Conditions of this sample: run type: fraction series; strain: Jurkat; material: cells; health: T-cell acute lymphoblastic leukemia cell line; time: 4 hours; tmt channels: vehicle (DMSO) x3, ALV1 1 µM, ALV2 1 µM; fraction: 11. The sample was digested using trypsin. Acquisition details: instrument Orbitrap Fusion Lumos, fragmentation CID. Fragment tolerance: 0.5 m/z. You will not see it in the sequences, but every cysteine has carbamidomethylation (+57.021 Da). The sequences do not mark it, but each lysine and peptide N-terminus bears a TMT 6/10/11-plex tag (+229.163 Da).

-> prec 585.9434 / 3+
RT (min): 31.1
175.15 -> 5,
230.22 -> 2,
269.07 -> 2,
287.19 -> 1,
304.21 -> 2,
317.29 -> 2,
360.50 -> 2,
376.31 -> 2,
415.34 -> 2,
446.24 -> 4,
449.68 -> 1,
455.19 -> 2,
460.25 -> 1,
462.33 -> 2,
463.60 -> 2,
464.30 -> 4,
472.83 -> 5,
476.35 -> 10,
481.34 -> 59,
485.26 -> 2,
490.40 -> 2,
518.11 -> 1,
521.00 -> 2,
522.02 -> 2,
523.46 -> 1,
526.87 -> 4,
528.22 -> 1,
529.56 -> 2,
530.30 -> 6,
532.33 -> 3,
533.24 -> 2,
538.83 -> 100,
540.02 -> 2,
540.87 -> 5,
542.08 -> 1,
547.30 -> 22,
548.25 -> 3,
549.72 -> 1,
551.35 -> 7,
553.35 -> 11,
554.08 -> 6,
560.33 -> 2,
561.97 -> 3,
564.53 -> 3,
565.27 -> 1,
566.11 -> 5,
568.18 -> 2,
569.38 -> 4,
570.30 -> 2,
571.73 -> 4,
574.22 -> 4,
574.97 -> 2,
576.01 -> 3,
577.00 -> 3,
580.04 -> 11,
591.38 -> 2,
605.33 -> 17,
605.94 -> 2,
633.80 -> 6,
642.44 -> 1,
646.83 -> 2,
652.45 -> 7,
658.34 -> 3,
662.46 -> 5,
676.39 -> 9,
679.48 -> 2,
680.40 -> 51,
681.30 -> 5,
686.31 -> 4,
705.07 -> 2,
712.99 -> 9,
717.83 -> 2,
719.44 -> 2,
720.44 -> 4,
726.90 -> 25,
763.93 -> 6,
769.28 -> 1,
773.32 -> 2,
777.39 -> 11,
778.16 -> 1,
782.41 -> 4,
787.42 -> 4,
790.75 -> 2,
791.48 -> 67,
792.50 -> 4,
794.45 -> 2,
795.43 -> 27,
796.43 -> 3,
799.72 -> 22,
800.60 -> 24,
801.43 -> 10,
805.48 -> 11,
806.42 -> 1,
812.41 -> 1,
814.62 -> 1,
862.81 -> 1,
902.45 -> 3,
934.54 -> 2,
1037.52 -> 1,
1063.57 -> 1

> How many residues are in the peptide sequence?
Residue count: 12.

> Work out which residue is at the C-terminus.
Arginine, R.

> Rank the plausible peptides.
SFSEDREEGWER
How sure: secure

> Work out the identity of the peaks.
175.15 y1, 304.21 y2, 317.29 b1, 464.30 b2, 476.35 b6++, 481.34 y7++, 490.40 y3, 538.83 y8++, 540.87 b7++, 547.30 y4, 548.25 y4 iso1, 551.35 b3, 580.04 parent-H2O+++, 605.33 b8++, 633.80 b9++, 646.83 y10++, 652.45 a4, 658.34 y5-H2O, 662.46 b4-H2O, 676.39 y5, 680.40 b4, 681.30 b4 iso1, 720.44 y11++, 726.90 b10++, 777.39 b5-H2O, 787.42 y6-H2O, 791.48 b11++, 795.43 b5, 796.43 b5 iso1, 805.48 y6, 806.42 y6 iso1